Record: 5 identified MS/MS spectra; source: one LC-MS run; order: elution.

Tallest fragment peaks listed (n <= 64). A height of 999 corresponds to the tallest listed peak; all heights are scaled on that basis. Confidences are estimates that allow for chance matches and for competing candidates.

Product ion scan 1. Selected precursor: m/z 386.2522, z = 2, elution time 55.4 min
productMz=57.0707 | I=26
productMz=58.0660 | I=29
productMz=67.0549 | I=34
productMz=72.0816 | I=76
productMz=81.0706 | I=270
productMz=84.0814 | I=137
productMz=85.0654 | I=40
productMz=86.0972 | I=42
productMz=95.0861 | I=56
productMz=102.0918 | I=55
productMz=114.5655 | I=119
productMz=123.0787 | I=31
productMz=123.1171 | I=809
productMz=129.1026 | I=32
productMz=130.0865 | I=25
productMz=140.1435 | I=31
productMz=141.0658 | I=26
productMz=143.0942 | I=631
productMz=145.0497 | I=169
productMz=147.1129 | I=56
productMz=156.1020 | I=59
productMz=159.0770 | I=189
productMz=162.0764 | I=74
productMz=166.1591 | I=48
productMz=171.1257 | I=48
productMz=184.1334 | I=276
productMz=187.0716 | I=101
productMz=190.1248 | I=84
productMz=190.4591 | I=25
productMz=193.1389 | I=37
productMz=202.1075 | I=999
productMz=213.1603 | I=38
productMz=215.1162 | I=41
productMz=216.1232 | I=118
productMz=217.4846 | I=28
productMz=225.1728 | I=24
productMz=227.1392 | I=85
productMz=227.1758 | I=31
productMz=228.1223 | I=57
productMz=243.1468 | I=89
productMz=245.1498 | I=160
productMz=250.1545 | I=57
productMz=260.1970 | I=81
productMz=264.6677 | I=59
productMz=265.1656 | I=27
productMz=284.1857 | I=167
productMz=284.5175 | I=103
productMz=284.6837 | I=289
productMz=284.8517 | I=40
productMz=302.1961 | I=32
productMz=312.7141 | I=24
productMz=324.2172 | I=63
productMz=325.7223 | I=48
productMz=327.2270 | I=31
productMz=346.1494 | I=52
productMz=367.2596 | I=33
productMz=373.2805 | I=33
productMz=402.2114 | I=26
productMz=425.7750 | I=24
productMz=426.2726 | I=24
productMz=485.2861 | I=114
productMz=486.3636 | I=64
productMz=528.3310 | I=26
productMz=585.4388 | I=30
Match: DAVLILK
How sure: probable
What each peak is:
productMz=57.0707 | I=26 | annotation=n/a
productMz=58.0660 | I=29 | annotation=n/a
productMz=67.0549 | I=34 | annotation=n/a
productMz=72.0816 | I=76 | annotation=immonium V
productMz=81.0706 | I=270 | annotation=n/a
productMz=84.0814 | I=137 | annotation=immonium K-NH3
productMz=85.0654 | I=40 | annotation=n/a
productMz=86.0972 | I=42 | annotation=immonium L/I
productMz=95.0861 | I=56 | annotation=n/a
productMz=102.0918 | I=55 | annotation=n/a
productMz=114.5655 | I=119 | annotation=n/a
productMz=123.0787 | I=31 | annotation=n/a
productMz=123.1171 | I=809 | annotation=n/a
productMz=129.1026 | I=32 | annotation=y1-H2O
productMz=130.0865 | I=25 | annotation=y1-NH3
productMz=140.1435 | I=31 | annotation=n/a
productMz=141.0658 | I=26 | annotation=n/a
productMz=143.0942 | I=631 | annotation=n/a
productMz=145.0497 | I=169 | annotation=n/a
productMz=147.1129 | I=56 | annotation=y1
productMz=156.1020 | I=59 | annotation=n/a
productMz=159.0770 | I=189 | annotation=a2
productMz=162.0764 | I=74 | annotation=n/a
productMz=166.1591 | I=48 | annotation=n/a
productMz=171.1257 | I=48 | annotation=n/a
productMz=184.1334 | I=276 | annotation=n/a
productMz=187.0716 | I=101 | annotation=b2
productMz=190.1248 | I=84 | annotation=n/a
productMz=190.4591 | I=25 | annotation=n/a
productMz=193.1389 | I=37 | annotation=n/a
productMz=202.1075 | I=999 | annotation=n/a
productMz=213.1603 | I=38 | annotation=n/a
productMz=215.1162 | I=41 | annotation=n/a
productMz=216.1232 | I=118 | annotation=n/a
productMz=217.4846 | I=28 | annotation=n/a
productMz=225.1728 | I=24 | annotation=n/a
productMz=227.1392 | I=85 | annotation=n/a
productMz=227.1758 | I=31 | annotation=n/a
productMz=228.1223 | I=57 | annotation=n/a
productMz=243.1468 | I=89 | annotation=n/a
productMz=245.1498 | I=160 | annotation=n/a
productMz=250.1545 | I=57 | annotation=n/a
productMz=260.1970 | I=81 | annotation=y2
productMz=264.6677 | I=59 | annotation=n/a
productMz=265.1656 | I=27 | annotation=n/a
productMz=284.1857 | I=167 | annotation=n/a
productMz=284.5175 | I=103 | annotation=n/a
productMz=284.6837 | I=289 | annotation=n/a
productMz=284.8517 | I=40 | annotation=n/a
productMz=302.1961 | I=32 | annotation=n/a
productMz=312.7141 | I=24 | annotation=n/a
productMz=324.2172 | I=63 | annotation=n/a
productMz=325.7223 | I=48 | annotation=n/a
productMz=327.2270 | I=31 | annotation=n/a
productMz=346.1494 | I=52 | annotation=n/a
productMz=367.2596 | I=33 | annotation=n/a
productMz=373.2805 | I=33 | annotation=y3
productMz=402.2114 | I=26 | annotation=n/a
productMz=425.7750 | I=24 | annotation=n/a
productMz=426.2726 | I=24 | annotation=n/a
productMz=485.2861 | I=114 | annotation=n/a
productMz=486.3636 | I=64 | annotation=y4
productMz=528.3310 | I=26 | annotation=n/a
productMz=585.4388 | I=30 | annotation=y5

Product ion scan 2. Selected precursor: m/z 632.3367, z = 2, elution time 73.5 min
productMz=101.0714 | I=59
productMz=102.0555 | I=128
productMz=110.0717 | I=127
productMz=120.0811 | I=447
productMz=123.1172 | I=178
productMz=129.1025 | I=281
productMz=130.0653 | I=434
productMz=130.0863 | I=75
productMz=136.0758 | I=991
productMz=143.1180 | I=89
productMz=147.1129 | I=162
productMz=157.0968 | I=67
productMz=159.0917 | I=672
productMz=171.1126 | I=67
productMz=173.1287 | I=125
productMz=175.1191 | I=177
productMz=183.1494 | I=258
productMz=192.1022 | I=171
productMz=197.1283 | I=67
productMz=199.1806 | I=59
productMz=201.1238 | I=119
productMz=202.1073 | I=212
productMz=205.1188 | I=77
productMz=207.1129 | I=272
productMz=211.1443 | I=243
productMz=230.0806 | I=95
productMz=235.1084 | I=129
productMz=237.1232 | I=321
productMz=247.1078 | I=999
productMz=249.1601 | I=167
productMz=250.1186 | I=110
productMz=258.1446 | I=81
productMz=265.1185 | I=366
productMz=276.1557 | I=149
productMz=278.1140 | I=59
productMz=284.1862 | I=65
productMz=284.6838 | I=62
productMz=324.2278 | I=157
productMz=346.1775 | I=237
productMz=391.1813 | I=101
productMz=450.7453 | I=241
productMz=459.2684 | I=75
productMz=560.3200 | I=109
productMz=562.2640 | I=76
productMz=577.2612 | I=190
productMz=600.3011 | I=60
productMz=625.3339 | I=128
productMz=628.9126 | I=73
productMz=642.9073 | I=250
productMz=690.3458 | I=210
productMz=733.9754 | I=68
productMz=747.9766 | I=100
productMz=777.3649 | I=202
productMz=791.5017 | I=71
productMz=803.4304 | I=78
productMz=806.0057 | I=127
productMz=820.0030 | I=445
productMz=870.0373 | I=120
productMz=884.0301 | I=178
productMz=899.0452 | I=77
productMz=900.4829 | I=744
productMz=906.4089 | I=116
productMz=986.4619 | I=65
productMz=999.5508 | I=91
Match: YTVPILWDEK
How sure: confident
What each peak is:
productMz=101.0714 | I=59 | annotation=n/a
productMz=102.0555 | I=128 | annotation=immonium E
productMz=110.0717 | I=127 | annotation=n/a
productMz=120.0811 | I=447 | annotation=n/a
productMz=123.1172 | I=178 | annotation=n/a
productMz=129.1025 | I=281 | annotation=y1-H2O
productMz=130.0653 | I=434 | annotation=n/a
productMz=130.0863 | I=75 | annotation=y1-NH3
productMz=136.0758 | I=991 | annotation=immonium Y
productMz=143.1180 | I=89 | annotation=n/a
productMz=147.1129 | I=162 | annotation=y1
productMz=157.0968 | I=67 | annotation=n/a
productMz=159.0917 | I=672 | annotation=immonium W
productMz=171.1126 | I=67 | annotation=n/a
productMz=173.1287 | I=125 | annotation=int(TV-CO)
productMz=175.1191 | I=177 | annotation=n/a
productMz=183.1494 | I=258 | annotation=int(PI-CO)
productMz=192.1022 | I=171 | annotation=n/a
productMz=197.1283 | I=67 | annotation=int(VP)
productMz=199.1806 | I=59 | annotation=n/a
productMz=201.1238 | I=119 | annotation=int(TV)
productMz=202.1073 | I=212 | annotation=n/a
productMz=205.1188 | I=77 | annotation=n/a
productMz=207.1129 | I=272 | annotation=n/a
productMz=211.1443 | I=243 | annotation=int(PI)
productMz=230.0806 | I=95 | annotation=n/a
productMz=235.1084 | I=129 | annotation=n/a
productMz=237.1232 | I=321 | annotation=a2
productMz=247.1078 | I=999 | annotation=b2-H2O
productMz=249.1601 | I=167 | annotation=n/a
productMz=250.1186 | I=110 | annotation=n/a
productMz=258.1446 | I=81 | annotation=y2-H2O
productMz=265.1185 | I=366 | annotation=b2
productMz=276.1557 | I=149 | annotation=y2
productMz=278.1140 | I=59 | annotation=n/a
productMz=284.1862 | I=65 | annotation=n/a
productMz=284.6838 | I=62 | annotation=n/a
productMz=324.2278 | I=157 | annotation=int(PIL)
productMz=346.1775 | I=237 | annotation=b3-H2O
productMz=391.1813 | I=101 | annotation=y3
productMz=450.7453 | I=241 | annotation=y7 2+
productMz=459.2684 | I=75 | annotation=n/a
productMz=560.3200 | I=109 | annotation=n/a
productMz=562.2640 | I=76 | annotation=n/a
productMz=577.2612 | I=190 | annotation=y4
productMz=600.3011 | I=60 | annotation=n/a
productMz=625.3339 | I=128 | annotation=int(PILWD)
productMz=628.9126 | I=73 | annotation=n/a
productMz=642.9073 | I=250 | annotation=n/a
productMz=690.3458 | I=210 | annotation=y5
productMz=733.9754 | I=68 | annotation=n/a
productMz=747.9766 | I=100 | annotation=n/a
productMz=777.3649 | I=202 | annotation=n/a
productMz=791.5017 | I=71 | annotation=n/a
productMz=803.4304 | I=78 | annotation=y6
productMz=806.0057 | I=127 | annotation=n/a
productMz=820.0030 | I=445 | annotation=n/a
productMz=870.0373 | I=120 | annotation=n/a
productMz=884.0301 | I=178 | annotation=n/a
productMz=899.0452 | I=77 | annotation=n/a
productMz=900.4829 | I=744 | annotation=y7
productMz=906.4089 | I=116 | annotation=n/a
productMz=986.4619 | I=65 | annotation=n/a
productMz=999.5508 | I=91 | annotation=y8
Looks chimeric with: NYGNLIDSLEGC[Carbamidomethyl]TANVR (3+, m/z 632.64): y1 175.1191, b2 278.1140, y4 459.2684, b5 562.2640, y7 777.3649, y8 906.4089

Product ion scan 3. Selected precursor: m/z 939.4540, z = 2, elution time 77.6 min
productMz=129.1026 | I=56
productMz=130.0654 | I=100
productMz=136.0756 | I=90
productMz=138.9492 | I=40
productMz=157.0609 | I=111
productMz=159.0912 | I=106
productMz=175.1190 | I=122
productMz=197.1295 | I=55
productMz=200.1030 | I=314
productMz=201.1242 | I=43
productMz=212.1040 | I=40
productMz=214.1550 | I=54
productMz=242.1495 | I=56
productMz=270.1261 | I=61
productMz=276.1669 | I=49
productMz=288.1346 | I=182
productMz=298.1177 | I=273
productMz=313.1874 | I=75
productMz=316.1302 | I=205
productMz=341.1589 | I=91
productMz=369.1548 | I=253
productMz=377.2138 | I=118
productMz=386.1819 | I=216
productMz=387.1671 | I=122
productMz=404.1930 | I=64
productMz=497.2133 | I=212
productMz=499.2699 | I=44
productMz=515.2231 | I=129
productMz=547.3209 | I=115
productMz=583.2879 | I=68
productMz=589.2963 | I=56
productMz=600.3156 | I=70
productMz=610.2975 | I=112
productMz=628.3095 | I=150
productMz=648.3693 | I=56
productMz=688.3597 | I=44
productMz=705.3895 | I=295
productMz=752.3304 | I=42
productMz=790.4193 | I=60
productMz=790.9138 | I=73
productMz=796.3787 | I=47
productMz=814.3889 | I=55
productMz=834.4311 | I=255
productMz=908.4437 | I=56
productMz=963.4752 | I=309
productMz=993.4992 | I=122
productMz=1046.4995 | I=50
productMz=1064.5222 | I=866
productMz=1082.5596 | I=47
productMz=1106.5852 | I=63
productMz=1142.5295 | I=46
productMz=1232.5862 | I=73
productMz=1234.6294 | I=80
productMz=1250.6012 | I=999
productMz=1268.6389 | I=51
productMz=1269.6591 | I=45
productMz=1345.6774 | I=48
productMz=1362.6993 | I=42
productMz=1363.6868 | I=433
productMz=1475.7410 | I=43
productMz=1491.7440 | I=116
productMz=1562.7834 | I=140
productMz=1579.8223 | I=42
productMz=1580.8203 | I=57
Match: EWAQLWTEEGTGLTTR
How sure: confident
What each peak is:
productMz=129.1026 | I=56 | annotation=n/a
productMz=130.0654 | I=100 | annotation=n/a
productMz=136.0756 | I=90 | annotation=n/a
productMz=138.9492 | I=40 | annotation=n/a
productMz=157.0609 | I=111 | annotation=n/a
productMz=159.0912 | I=106 | annotation=immonium W
productMz=175.1190 | I=122 | annotation=y1
productMz=197.1295 | I=55 | annotation=n/a
productMz=200.1030 | I=314 | annotation=int(AQ)
productMz=201.1242 | I=43 | annotation=n/a
productMz=212.1040 | I=40 | annotation=n/a
productMz=214.1550 | I=54 | annotation=int(QL-CO)
productMz=242.1495 | I=56 | annotation=int(QL)
productMz=270.1261 | I=61 | annotation=n/a
productMz=276.1669 | I=49 | annotation=y2
productMz=288.1346 | I=182 | annotation=a2
productMz=298.1177 | I=273 | annotation=b2-H2O
productMz=313.1874 | I=75 | annotation=int(AQL)
productMz=316.1302 | I=205 | annotation=b2
productMz=341.1589 | I=91 | annotation=n/a
productMz=369.1548 | I=253 | annotation=b3-H2O
productMz=377.2138 | I=118 | annotation=y3
productMz=386.1819 | I=216 | annotation=int(WAQ)
productMz=387.1671 | I=122 | annotation=b3
productMz=404.1930 | I=64 | annotation=n/a
productMz=497.2133 | I=212 | annotation=b4-H2O
productMz=499.2699 | I=44 | annotation=int(WAQL)
productMz=515.2231 | I=129 | annotation=b4
productMz=547.3209 | I=115 | annotation=y5
productMz=583.2879 | I=68 | annotation=n/a
productMz=589.2963 | I=56 | annotation=n/a
productMz=600.3156 | I=70 | annotation=a5
productMz=610.2975 | I=112 | annotation=b5-H2O
productMz=628.3095 | I=150 | annotation=b5
productMz=648.3693 | I=56 | annotation=y6
productMz=688.3597 | I=44 | annotation=y7-NH3
productMz=705.3895 | I=295 | annotation=y7
productMz=752.3304 | I=42 | annotation=n/a
productMz=790.4193 | I=60 | annotation=n/a
productMz=790.9138 | I=73 | annotation=n/a
productMz=796.3787 | I=47 | annotation=b6-H2O
productMz=814.3889 | I=55 | annotation=b6
productMz=834.4311 | I=255 | annotation=y8
productMz=908.4437 | I=56 | annotation=n/a
productMz=963.4752 | I=309 | annotation=y9
productMz=993.4992 | I=122 | annotation=n/a
productMz=1046.4995 | I=50 | annotation=n/a
productMz=1064.5222 | I=866 | annotation=y10
productMz=1082.5596 | I=47 | annotation=n/a
productMz=1106.5852 | I=63 | annotation=n/a
productMz=1142.5295 | I=46 | annotation=n/a
productMz=1232.5862 | I=73 | annotation=y11-H2O
productMz=1234.6294 | I=80 | annotation=n/a
productMz=1250.6012 | I=999 | annotation=y11
productMz=1268.6389 | I=51 | annotation=n/a
productMz=1269.6591 | I=45 | annotation=n/a
productMz=1345.6774 | I=48 | annotation=y12-H2O
productMz=1362.6993 | I=42 | annotation=n/a
productMz=1363.6868 | I=433 | annotation=y12
productMz=1475.7410 | I=43 | annotation=n/a
productMz=1491.7440 | I=116 | annotation=y13
productMz=1562.7834 | I=140 | annotation=y14
productMz=1579.8223 | I=42 | annotation=n/a
productMz=1580.8203 | I=57 | annotation=n/a

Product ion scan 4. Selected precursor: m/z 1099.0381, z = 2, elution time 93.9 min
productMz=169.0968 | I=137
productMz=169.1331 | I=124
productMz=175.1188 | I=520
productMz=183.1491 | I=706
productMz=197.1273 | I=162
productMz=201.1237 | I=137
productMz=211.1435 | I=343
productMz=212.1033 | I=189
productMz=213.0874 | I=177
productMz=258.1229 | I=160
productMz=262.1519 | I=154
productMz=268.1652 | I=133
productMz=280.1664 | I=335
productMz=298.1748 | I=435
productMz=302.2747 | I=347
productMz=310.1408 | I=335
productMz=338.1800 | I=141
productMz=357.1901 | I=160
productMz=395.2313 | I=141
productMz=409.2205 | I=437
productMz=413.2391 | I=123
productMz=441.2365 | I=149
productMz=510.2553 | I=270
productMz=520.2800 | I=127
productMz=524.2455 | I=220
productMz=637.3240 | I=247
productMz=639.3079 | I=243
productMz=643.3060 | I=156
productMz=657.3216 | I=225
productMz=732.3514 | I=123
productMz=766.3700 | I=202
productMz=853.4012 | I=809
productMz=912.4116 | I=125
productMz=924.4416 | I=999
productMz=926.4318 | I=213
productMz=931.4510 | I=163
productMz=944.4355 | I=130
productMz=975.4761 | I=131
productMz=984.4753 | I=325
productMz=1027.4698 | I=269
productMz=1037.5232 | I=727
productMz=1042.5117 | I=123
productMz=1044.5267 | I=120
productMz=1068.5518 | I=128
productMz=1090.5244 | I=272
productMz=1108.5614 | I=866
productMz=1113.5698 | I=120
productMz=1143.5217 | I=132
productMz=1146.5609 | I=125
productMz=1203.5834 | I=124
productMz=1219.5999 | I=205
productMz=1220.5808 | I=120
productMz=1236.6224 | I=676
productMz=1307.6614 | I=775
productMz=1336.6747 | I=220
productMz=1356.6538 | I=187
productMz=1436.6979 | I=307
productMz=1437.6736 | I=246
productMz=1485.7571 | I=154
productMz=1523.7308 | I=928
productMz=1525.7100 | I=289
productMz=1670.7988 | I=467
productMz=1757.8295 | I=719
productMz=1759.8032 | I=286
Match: QTPISFSEAQALASELDAYR
How sure: confident
What each peak is:
productMz=169.0968 | I=137 | annotation=n/a
productMz=169.1331 | I=124 | annotation=n/a
productMz=175.1188 | I=520 | annotation=y1
productMz=183.1491 | I=706 | annotation=int(PI-CO)
productMz=197.1273 | I=162 | annotation=n/a
productMz=201.1237 | I=137 | annotation=int(IS)
productMz=211.1435 | I=343 | annotation=int(PI)
productMz=212.1033 | I=189 | annotation=b2-H2O
productMz=213.0874 | I=177 | annotation=b2-NH3
productMz=258.1229 | I=160 | annotation=n/a
productMz=262.1519 | I=154 | annotation=n/a
productMz=268.1652 | I=133 | annotation=n/a
productMz=280.1664 | I=335 | annotation=int(PIS-H2O)
productMz=298.1748 | I=435 | annotation=int(PIS)
productMz=302.2747 | I=347 | annotation=n/a
productMz=310.1408 | I=335 | annotation=b3-NH3
productMz=338.1800 | I=141 | annotation=y2
productMz=357.1901 | I=160 | annotation=n/a
productMz=395.2313 | I=141 | annotation=n/a
productMz=409.2205 | I=437 | annotation=y3
productMz=413.2391 | I=123 | annotation=n/a
productMz=441.2365 | I=149 | annotation=n/a
productMz=510.2553 | I=270 | annotation=b5-NH3
productMz=520.2800 | I=127 | annotation=n/a
productMz=524.2455 | I=220 | annotation=y4
productMz=637.3240 | I=247 | annotation=y5
productMz=639.3079 | I=243 | annotation=n/a
productMz=643.3060 | I=156 | annotation=n/a
productMz=657.3216 | I=225 | annotation=b6-NH3
productMz=732.3514 | I=123 | annotation=n/a
productMz=766.3700 | I=202 | annotation=y6
productMz=853.4012 | I=809 | annotation=y7
productMz=912.4116 | I=125 | annotation=n/a
productMz=924.4416 | I=999 | annotation=y8
productMz=926.4318 | I=213 | annotation=n/a
productMz=931.4510 | I=163 | annotation=n/a
productMz=944.4355 | I=130 | annotation=b9-NH3
productMz=975.4761 | I=131 | annotation=y18-H2O 2+
productMz=984.4753 | I=325 | annotation=n/a
productMz=1027.4698 | I=269 | annotation=n/a
productMz=1037.5232 | I=727 | annotation=y9
productMz=1042.5117 | I=123 | annotation=n/a
productMz=1044.5267 | I=120 | annotation=n/a
productMz=1068.5518 | I=128 | annotation=n/a
productMz=1090.5244 | I=272 | annotation=prec-NH3 2+
productMz=1108.5614 | I=866 | annotation=y10
productMz=1113.5698 | I=120 | annotation=n/a
productMz=1143.5217 | I=132 | annotation=b11-NH3
productMz=1146.5609 | I=125 | annotation=n/a
productMz=1203.5834 | I=124 | annotation=n/a
productMz=1219.5999 | I=205 | annotation=y11-NH3
productMz=1220.5808 | I=120 | annotation=n/a
productMz=1236.6224 | I=676 | annotation=y11
productMz=1307.6614 | I=775 | annotation=y12
productMz=1336.6747 | I=220 | annotation=n/a
productMz=1356.6538 | I=187 | annotation=n/a
productMz=1436.6979 | I=307 | annotation=y13
productMz=1437.6736 | I=246 | annotation=n/a
productMz=1485.7571 | I=154 | annotation=n/a
productMz=1523.7308 | I=928 | annotation=y14
productMz=1525.7100 | I=289 | annotation=n/a
productMz=1670.7988 | I=467 | annotation=y15
productMz=1757.8295 | I=719 | annotation=y16
productMz=1759.8032 | I=286 | annotation=n/a

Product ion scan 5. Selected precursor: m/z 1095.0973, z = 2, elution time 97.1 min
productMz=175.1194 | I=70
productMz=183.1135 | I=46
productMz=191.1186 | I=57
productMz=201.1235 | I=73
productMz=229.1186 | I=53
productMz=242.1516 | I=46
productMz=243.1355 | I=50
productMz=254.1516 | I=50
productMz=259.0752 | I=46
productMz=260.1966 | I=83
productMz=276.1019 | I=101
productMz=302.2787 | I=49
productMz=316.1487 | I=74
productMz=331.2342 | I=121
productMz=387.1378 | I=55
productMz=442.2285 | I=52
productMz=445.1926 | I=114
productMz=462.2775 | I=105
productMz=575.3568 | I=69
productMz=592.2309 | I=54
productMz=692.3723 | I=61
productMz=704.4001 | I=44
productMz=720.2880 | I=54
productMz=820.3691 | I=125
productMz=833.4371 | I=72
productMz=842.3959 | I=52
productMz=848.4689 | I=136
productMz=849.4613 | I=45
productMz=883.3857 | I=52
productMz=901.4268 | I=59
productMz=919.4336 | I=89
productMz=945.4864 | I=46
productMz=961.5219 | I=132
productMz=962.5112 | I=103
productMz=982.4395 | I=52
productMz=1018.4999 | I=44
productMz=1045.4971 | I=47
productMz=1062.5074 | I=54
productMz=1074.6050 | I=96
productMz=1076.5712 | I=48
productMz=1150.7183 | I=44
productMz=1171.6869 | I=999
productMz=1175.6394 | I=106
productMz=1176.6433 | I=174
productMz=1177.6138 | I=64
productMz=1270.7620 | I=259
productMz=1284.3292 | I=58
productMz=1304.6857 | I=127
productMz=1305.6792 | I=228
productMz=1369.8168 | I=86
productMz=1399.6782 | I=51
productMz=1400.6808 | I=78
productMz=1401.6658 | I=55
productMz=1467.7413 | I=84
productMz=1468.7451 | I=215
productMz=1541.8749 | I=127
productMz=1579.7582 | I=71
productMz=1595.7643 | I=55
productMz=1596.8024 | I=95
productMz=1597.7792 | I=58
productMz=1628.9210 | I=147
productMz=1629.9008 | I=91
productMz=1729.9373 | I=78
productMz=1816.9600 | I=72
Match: VTATSTSGDVVPLLGVMTATLR
How sure: confident
What each peak is:
productMz=175.1194 | I=70 | annotation=y1
productMz=183.1135 | I=46 | annotation=b2-H2O
productMz=191.1186 | I=57 | annotation=n/a
productMz=201.1235 | I=73 | annotation=b2
productMz=229.1186 | I=53 | annotation=n/a
productMz=242.1516 | I=46 | annotation=n/a
productMz=243.1355 | I=50 | annotation=n/a
productMz=254.1516 | I=50 | annotation=b3-H2O
productMz=259.0752 | I=46 | annotation=n/a
productMz=260.1966 | I=83 | annotation=n/a
productMz=276.1019 | I=101 | annotation=n/a
productMz=302.2787 | I=49 | annotation=n/a
productMz=316.1487 | I=74 | annotation=n/a
productMz=331.2342 | I=121 | annotation=n/a
productMz=387.1378 | I=55 | annotation=n/a
productMz=442.2285 | I=52 | annotation=b5-H2O
productMz=445.1926 | I=114 | annotation=n/a
productMz=462.2775 | I=105 | annotation=n/a
productMz=575.3568 | I=69 | annotation=n/a
productMz=592.2309 | I=54 | annotation=n/a
productMz=692.3723 | I=61 | annotation=y6
productMz=704.4001 | I=44 | annotation=n/a
productMz=720.2880 | I=54 | annotation=n/a
productMz=820.3691 | I=125 | annotation=b9
productMz=833.4371 | I=72 | annotation=n/a
productMz=842.3959 | I=52 | annotation=n/a
productMz=848.4689 | I=136 | annotation=y8
productMz=849.4613 | I=45 | annotation=n/a
productMz=883.3857 | I=52 | annotation=n/a
productMz=901.4268 | I=59 | annotation=b10-H2O
productMz=919.4336 | I=89 | annotation=b10
productMz=945.4864 | I=46 | annotation=n/a
productMz=961.5219 | I=132 | annotation=n/a
productMz=962.5112 | I=103 | annotation=n/a
productMz=982.4395 | I=52 | annotation=n/a
productMz=1018.4999 | I=44 | annotation=b11
productMz=1045.4971 | I=47 | annotation=n/a
productMz=1062.5074 | I=54 | annotation=n/a
productMz=1074.6050 | I=96 | annotation=n/a
productMz=1076.5712 | I=48 | annotation=n/a
productMz=1150.7183 | I=44 | annotation=n/a
productMz=1171.6869 | I=999 | annotation=y11
productMz=1175.6394 | I=106 | annotation=n/a
productMz=1176.6433 | I=174 | annotation=n/a
productMz=1177.6138 | I=64 | annotation=n/a
productMz=1270.7620 | I=259 | annotation=y12
productMz=1284.3292 | I=58 | annotation=n/a
productMz=1304.6857 | I=127 | annotation=n/a
productMz=1305.6792 | I=228 | annotation=n/a
productMz=1369.8168 | I=86 | annotation=y13
productMz=1399.6782 | I=51 | annotation=n/a
productMz=1400.6808 | I=78 | annotation=n/a
productMz=1401.6658 | I=55 | annotation=n/a
productMz=1467.7413 | I=84 | annotation=n/a
productMz=1468.7451 | I=215 | annotation=n/a
productMz=1541.8749 | I=127 | annotation=y15
productMz=1579.7582 | I=71 | annotation=n/a
productMz=1595.7643 | I=55 | annotation=n/a
productMz=1596.8024 | I=95 | annotation=n/a
productMz=1597.7792 | I=58 | annotation=n/a
productMz=1628.9210 | I=147 | annotation=y16
productMz=1629.9008 | I=91 | annotation=n/a
productMz=1729.9373 | I=78 | annotation=b18
productMz=1816.9600 | I=72 | annotation=y18

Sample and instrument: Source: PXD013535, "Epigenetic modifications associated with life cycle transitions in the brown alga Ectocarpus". Sample origin: Ectocarpus siliculosus. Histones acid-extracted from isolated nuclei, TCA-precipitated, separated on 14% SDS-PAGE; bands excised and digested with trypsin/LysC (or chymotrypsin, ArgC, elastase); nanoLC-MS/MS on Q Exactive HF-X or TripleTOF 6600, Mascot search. enzyme=trypsin. The mass spectrometer used was Q Exactive HF-X, with HCD as the fragmentation method.